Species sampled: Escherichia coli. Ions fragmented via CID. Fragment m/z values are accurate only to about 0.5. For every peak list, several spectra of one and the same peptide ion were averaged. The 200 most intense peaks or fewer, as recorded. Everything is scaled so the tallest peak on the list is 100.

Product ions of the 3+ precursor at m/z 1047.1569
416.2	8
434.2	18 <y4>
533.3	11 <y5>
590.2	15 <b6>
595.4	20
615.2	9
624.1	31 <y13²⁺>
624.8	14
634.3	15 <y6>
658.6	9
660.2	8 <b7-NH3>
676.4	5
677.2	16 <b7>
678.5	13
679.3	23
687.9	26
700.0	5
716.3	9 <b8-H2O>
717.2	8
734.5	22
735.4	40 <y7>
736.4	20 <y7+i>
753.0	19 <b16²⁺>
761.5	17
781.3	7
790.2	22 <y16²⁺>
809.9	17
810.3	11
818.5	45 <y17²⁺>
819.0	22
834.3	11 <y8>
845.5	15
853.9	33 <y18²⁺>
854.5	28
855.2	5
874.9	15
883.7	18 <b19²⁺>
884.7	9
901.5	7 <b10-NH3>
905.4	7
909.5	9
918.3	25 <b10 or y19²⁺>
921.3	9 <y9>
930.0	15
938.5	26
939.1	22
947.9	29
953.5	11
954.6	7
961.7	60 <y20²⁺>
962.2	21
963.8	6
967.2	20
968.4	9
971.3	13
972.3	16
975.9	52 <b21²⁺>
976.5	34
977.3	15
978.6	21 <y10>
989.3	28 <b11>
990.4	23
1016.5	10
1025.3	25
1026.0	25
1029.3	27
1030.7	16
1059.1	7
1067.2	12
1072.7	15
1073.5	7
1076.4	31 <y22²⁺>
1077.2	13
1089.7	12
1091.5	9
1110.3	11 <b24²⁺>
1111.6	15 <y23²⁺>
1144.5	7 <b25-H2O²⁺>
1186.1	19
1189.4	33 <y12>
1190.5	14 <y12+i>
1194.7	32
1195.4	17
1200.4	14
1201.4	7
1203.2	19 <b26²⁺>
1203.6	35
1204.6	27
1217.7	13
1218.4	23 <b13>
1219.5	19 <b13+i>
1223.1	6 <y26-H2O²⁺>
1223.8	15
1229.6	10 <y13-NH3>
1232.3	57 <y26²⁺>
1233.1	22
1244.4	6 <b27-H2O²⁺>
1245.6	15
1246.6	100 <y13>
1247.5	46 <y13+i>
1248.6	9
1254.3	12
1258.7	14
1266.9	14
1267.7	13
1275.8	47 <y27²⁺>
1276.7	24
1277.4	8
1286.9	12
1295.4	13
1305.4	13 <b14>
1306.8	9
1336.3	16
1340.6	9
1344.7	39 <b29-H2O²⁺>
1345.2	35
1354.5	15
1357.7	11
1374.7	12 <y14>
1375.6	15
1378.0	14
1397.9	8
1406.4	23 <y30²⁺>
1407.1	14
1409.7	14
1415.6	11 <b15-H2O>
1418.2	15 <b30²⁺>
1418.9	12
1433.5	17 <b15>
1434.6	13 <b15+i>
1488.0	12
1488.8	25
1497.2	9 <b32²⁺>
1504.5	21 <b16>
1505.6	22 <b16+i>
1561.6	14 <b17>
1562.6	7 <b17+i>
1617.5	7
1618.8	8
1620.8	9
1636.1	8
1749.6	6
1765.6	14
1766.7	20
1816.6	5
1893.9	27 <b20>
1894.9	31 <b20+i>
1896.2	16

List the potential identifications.
AEQGGFSGPSATQSQAGGFQGPNGSVTTVESAK
Conf.: 0.99

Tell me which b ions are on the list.
b6, b7, b11, b13, b14, b15, b16, b17, b19, b20, b21, b24, b26, b30 and b32.

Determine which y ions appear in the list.
y4, y5, y6, y7, y8, y9, y10, y12, y13, y14, y16, y17, y18, y20, y22, y23, y26, y27 and y30.